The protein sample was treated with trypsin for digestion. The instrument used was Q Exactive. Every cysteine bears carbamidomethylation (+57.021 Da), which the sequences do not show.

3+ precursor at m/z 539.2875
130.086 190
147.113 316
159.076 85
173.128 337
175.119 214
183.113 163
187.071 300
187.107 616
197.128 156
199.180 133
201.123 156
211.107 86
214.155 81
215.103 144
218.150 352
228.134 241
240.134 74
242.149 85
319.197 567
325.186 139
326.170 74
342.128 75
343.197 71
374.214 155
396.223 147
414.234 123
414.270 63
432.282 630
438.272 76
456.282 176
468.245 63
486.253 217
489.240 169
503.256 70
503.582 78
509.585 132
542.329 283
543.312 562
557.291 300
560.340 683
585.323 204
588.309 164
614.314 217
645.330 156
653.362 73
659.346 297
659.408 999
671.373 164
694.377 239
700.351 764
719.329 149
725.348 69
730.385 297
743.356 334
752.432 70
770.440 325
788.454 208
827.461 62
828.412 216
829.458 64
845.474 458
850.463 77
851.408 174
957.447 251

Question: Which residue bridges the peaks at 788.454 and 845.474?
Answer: The observed gap, 57.020, agrees with the residue mass of glycine (G), 57.021.

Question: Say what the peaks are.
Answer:
147.113 y1
218.150 y2
319.197 y3
432.282 y4
560.340 y5
659.408 y6
788.454 y7
845.474 y8
215.103 b2
343.197 b3
456.282 b4
585.323 b5
700.351 b6
828.412 b8
957.447 b9
130.086 y1-NH3
201.123 y2-NH3
414.270 y4-H2O
542.329 y5-H2O
543.312 y5-NH3
770.440 y7-H2O
827.461 y8-H2O
414.234 y8-H2O²⁺
325.186 b3-H2O
326.170 b3-NH3
438.272 b4-H2O
187.107 a2
159.076 internal DA-CO
187.071 internal DA
214.155 internal QL-CO
228.134 internal VQ
242.149 internal QL
486.253 internal KLED

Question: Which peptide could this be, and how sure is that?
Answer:
* DVKLEDAGEVQLTAK (prob. 99%)

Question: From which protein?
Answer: Titin (Ttn, A2ASS6), residues 14045 to 14059.

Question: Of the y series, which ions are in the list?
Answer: y1, y2, y3, y4, y5, y6, y7 and y8.

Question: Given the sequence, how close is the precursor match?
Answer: Error -3.6 ppm vs. calculated m/z 539.2894.